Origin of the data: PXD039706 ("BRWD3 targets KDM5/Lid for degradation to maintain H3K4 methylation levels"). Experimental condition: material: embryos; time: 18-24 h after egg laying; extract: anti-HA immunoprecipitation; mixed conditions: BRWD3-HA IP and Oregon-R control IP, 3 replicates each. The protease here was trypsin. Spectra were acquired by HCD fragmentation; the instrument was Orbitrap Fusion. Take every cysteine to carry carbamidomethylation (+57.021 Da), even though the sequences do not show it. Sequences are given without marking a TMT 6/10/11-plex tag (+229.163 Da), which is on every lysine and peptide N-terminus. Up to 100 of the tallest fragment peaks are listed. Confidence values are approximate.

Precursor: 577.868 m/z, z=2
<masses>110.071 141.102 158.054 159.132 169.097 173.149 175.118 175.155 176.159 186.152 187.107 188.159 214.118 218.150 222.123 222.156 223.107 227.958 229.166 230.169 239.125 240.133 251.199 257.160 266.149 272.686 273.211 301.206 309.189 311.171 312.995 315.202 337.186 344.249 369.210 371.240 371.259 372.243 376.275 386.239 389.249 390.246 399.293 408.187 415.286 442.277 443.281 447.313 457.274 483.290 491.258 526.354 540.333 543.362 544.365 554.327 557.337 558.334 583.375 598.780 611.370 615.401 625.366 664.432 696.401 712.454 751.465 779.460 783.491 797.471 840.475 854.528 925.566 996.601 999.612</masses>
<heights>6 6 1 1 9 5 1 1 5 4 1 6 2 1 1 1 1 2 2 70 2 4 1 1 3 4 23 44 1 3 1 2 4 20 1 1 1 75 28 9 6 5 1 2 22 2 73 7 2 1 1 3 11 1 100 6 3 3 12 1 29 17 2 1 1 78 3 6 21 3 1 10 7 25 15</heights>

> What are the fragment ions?
y1 at 376.275 | y2 at 447.313 | y3 at 544.365 | y4 at 615.401 | y5 at 712.454 | y6 at 783.491 | y7 at 854.528 | b1 at 301.206 | b2 at 372.243 | b3 at 443.281 | b4 at 540.333 | b5 at 611.370 | b7 at 779.460 | y3-H2O at 526.354 | a1 at 273.211 | a2 at 344.249 | a3 at 415.286 | a5 at 583.375 | a7 at 751.465 | internal-AP-CO at 141.102 | internal-AP at 169.097 | internal-AAP at 240.133 | internal-PAP at 266.149 | internal-AAPA at 311.171 | internal-APAP at 337.186 | whole tag at 230.169

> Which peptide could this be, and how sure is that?
AAAPAPAK
Match probability: 99%
Next best: none in contention

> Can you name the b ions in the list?
b1, b2, b3, b4, b5 and b7.